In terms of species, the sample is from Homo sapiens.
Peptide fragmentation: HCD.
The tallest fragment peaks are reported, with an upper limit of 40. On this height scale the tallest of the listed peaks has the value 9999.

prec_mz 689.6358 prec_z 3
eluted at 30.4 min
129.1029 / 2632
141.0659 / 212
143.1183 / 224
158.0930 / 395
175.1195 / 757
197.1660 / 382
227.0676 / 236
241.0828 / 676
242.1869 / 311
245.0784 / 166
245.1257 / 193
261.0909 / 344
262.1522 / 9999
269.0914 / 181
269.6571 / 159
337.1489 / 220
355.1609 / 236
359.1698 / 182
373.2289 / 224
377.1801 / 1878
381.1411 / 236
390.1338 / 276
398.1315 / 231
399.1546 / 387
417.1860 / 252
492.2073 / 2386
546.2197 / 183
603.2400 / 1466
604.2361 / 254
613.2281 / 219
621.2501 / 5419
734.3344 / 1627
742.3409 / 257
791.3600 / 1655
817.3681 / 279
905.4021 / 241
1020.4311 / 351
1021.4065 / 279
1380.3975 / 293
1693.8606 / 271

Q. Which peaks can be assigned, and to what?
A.
y1-NH3	158.0930
y1	175.1195
ED-H2O internal	227.0676
b2	242.1869
ED internal	245.0784
y2-NH3	245.1257
ME internal	261.0909
y2	262.1522
y3-H2O	359.1698
b3	373.2289
y3	377.1801
MEE internal	390.1338
y4	492.2073
y5-H2O	603.2400
y5	621.2501
y6	734.3344
b6-H2O	742.3409
y7	791.3600
y8	905.4021
y9	1020.4311

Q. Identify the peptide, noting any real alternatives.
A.
#1 LKMEEEGTEDNGLEDDSR, high, 98%

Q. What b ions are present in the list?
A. b2 and b3.

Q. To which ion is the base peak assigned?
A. The ion observed at m/z 262.1522 is y2. It represents the last 2 residues (SR), charge 1+.